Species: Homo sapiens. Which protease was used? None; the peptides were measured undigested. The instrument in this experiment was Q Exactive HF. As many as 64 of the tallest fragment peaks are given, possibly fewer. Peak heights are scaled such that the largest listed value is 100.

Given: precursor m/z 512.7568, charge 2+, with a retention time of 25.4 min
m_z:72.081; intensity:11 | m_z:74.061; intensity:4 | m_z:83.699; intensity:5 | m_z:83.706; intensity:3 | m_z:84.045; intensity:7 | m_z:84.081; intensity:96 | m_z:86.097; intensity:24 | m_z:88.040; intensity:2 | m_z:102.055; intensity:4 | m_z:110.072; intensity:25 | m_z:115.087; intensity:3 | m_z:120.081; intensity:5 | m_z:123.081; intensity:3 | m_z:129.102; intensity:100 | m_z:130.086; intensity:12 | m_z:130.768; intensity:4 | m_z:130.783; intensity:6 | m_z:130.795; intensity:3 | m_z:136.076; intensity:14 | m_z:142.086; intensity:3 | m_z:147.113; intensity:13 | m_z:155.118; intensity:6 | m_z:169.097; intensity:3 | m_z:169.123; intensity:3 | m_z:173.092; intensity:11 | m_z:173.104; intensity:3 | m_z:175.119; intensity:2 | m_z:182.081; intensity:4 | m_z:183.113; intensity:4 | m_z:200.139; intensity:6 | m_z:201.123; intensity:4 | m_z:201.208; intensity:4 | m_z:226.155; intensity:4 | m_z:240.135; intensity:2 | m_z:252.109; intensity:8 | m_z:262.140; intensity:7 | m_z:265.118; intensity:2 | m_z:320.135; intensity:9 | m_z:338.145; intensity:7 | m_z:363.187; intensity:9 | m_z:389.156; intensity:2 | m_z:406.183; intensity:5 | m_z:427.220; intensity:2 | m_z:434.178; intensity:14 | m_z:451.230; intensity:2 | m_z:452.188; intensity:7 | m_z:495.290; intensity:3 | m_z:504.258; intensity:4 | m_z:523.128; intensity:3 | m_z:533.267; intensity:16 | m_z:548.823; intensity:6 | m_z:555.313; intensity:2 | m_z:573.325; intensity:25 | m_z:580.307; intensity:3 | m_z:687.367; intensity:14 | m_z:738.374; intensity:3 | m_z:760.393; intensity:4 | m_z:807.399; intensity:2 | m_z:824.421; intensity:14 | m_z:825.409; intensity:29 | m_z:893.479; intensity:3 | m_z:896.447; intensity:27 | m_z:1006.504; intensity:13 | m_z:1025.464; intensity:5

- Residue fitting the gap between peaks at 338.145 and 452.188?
  A difference of 114.043 is observed; it matches asparagine (N), residue mass 114.043.

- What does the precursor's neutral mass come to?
  The value is 1023.499 Da, the product of (m/z − 1.00728) and 2.

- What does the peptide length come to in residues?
  Number of residues: 9.

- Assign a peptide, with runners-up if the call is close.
  EAHNPLTDK
Confidence: very high, 99%
Other possibilities: -

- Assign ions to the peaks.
  y1 at 147.113 | y2 at 262.140 | y3 at 363.187 | y5 at 573.325 | y6 at 687.367 | y7 at 824.421 | b3 at 338.145 | b4 at 452.188 | y1-H2O at 129.102 | y1-NH3 at 130.086 | y5-H2O at 555.313 | y7-NH3 at 807.399 | b3-H2O at 320.135 | b4-H2O at 434.178 | a1 at 102.055 | a2 at 173.092 | internal PLTD at 427.220 | Imm-T at 74.061 | Imm-E-H2O at 84.045 | Imm-K-NH3 at 84.081 | Imm-L/I at 86.097 | Imm-D at 88.040 | Imm-H at 110.072

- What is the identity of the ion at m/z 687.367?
  The peak at m/z 687.367 is y6: the last 6 residues (NPLTDK), charge 1+.

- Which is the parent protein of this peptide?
  Metastasis-associated protein MTA1 (MTA1, Q13330), residues 200 to 208.

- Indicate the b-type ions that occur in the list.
  b3 and b4.